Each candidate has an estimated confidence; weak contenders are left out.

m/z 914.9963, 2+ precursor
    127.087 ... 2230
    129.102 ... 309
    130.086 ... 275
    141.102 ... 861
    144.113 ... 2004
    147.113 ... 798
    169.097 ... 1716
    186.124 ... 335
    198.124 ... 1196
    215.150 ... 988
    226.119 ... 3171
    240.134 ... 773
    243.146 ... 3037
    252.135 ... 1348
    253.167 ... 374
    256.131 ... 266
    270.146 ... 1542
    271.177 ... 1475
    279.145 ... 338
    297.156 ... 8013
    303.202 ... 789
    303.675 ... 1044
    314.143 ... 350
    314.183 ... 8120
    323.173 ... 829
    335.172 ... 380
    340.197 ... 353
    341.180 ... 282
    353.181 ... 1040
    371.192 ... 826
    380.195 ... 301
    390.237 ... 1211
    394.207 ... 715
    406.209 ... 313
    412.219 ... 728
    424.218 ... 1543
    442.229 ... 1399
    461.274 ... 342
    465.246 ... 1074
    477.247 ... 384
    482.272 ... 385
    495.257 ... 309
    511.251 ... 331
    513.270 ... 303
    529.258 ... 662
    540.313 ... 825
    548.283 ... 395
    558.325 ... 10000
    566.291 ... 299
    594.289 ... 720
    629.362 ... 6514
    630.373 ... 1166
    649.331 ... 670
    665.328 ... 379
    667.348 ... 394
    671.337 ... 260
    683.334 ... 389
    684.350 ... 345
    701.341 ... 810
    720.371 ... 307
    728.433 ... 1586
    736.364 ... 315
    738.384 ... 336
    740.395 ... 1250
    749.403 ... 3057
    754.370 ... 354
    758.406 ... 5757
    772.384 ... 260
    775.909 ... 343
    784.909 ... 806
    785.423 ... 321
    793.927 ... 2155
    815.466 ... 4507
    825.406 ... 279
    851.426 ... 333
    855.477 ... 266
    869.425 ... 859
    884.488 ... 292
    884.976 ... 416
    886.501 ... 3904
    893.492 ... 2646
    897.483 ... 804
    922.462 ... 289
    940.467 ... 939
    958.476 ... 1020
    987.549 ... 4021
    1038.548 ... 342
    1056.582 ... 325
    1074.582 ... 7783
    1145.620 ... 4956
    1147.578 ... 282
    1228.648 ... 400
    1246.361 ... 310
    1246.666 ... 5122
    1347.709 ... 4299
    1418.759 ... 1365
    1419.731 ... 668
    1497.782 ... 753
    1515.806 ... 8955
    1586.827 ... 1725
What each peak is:
* 147.113 = y1 +K
* 303.202 = y3 +GV
* 390.237 = y4 +S
* 461.274 = y5 +A
* 558.325 = y6 +P
* 629.362 = y7 +A
* 728.433 = y8 +V
* 815.466 = y9 +S
* 886.501 = y10 +A
* 987.549 = y11 +T
* 1074.582 = y12 +S
* 1145.620 = y13 +A
* 1246.666 = y14 +T
* 1347.709 = y15 +T
* 1418.759 = y16 +A
* 1515.806 = y17 +P
* 758.406 = y17^2+
* 793.927 = y18^2+ +A
* 243.146 = b2 +K[Carbamyl]A
* 314.183 = b3 +A
* 482.272 = b5 +PA
* 129.102 = y1-H2O
* 130.086 = y1-NH3
* 540.313 = y6-H2O
* 1228.648 = y14-H2O
* 1497.782 = y17-H2O
* 749.403 = y17-H2O^2+
* 226.119 = b2-NH3
* 297.156 = b3-NH3
* 394.207 = b4-NH3
* 465.246 = b5-NH3
* 566.291 = b6-NH3
* 667.348 = b7-NH3
* 738.384 = b8-NH3
* 825.406 = b9-NH3
* 144.113 = a1
* 215.150 = a2
* 141.102 = int. AP-CO
* 169.097 = int. AP
* 240.134 = int. AAP
* 252.135 = int. PAT-H2O
* 256.131 = int. PAS
* 270.146 = int. PAT
* 371.192 = int. PATT
* 412.219 = int. PASGV
* 442.229 = int. PATTA
Call: K[Carbamyl]AAPATTASTASVAPASGVK (90%)
Chemical formula: C77H133N23O28
Error: +4.9 ppm
Intensity explained: 77%
Cleavages seen: 17 of 19

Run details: Sample: Burkholderia sp. H5.7(2011). Sample conditions: strain: SRS-46; genome: SAMN08567954; material: cells; treatment: uranyl nitrate; dose: 1000 µM uranium; time: 1 day; medium: 4 M medium with 0.04% yeast extract. Enzyme used for proteolysis: trypsin. Instrument of acquisition: Q Exactive.